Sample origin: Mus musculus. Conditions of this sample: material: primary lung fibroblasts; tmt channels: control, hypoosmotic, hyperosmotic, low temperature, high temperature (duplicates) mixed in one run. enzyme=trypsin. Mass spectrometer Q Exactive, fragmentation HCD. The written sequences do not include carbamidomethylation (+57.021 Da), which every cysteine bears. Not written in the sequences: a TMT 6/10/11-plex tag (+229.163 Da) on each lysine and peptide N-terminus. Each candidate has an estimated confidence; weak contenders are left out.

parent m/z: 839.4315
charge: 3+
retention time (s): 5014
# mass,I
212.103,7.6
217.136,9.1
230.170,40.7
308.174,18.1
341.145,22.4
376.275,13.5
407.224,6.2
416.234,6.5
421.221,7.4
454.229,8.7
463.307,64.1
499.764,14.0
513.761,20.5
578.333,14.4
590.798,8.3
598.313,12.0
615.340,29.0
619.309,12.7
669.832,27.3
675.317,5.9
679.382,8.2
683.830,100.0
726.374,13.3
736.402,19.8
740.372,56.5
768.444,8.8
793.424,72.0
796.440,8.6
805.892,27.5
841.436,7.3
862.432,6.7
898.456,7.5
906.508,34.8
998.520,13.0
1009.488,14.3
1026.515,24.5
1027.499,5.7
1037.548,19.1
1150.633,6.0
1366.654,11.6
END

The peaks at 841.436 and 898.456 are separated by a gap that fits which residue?
The gap comes to 57.020. The residue that fits is glycine (G), residue mass 57.021.

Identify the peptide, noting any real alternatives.
1) NRDPEGQPGGELMLGGTDSK (prob. 0.99)

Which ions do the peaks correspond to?
683.830 is b11^2+ | 793.424 is y6 | 463.307 is y2 | 740.372 is b12^2+ | 230.170 is tag ion | 906.508 is y7 | 615.340 is b3 | 805.892 is b13^2+ | 1026.515 is b7 | 341.145 is int(PGGE) | 513.761 is b7^2+ | 736.402 is y5 | 1037.548 is y8 | 308.174 is b3^2+ | 578.333 is y3 | 1009.488 is b7-NH3 | 376.275 is y1 | 998.520 is a7 | 619.309 is b10^2+ | 598.313 is b3-NH3 | 1366.654 is b11 | 454.229 is int(PGGEL) | 590.798 is b9^2+ | 679.382 is y4 | 212.103 is int(PGG) | 898.456 is b6 | 421.221 is b5^2+ | 841.436 is b5 | 862.432 is b14^2+ | 1150.633 is y9 | 675.317 is b11-NH3^2+ | 1027.499 is b18^2+

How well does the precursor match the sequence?
The calculated m/z equals 839.4320; accordingly, the error equals -0.6 ppm.

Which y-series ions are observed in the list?
y1, y2, y3, y4, y5, y6, y7, y8 and y9.

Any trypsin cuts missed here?
The number of missed sites is 1: after R2.